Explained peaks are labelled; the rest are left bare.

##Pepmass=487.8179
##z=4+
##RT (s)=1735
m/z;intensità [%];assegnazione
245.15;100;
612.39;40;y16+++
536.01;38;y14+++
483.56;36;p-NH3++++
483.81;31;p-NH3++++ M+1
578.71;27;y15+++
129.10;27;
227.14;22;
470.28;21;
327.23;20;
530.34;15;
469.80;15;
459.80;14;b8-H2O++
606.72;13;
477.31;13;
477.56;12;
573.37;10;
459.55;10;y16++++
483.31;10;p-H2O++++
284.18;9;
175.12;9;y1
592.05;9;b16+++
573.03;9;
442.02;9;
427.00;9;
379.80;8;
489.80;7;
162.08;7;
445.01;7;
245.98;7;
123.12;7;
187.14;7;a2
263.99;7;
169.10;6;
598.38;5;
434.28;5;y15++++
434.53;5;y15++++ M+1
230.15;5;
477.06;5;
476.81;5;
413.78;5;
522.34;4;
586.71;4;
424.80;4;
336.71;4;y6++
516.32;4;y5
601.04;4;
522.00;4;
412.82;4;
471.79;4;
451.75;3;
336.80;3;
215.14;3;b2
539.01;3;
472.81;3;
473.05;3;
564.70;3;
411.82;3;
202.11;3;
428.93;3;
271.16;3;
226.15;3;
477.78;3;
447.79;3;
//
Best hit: ITKPAIRRLARRGGVKR
Probability correct: 90%
Elemental formula: C84H158N34O19
Theoretical neutral mass: 1947.2442 Da
Mass error: -0.9 ppm
Explained intensity: 36%
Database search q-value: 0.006
Protein: Histone H4 (H4C1, P62805)
Protein's organism: Homo sapiens
Measured neutral mass: 1947.242 Da
Residues whose order the peaks leave open: P4-R11, G13-K16

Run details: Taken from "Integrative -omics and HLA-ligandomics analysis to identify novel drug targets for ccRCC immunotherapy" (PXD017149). Material from Homo sapiens was analysed. Sample conditions: material: tumor tissue; clinical group: clear cell renal cell carcinoma; extract: HLA class II peptides (Tü39 and L243 immunoprecipitation). Enzyme: none (no digestion step). Instrument: LTQ Orbitrap, HCD.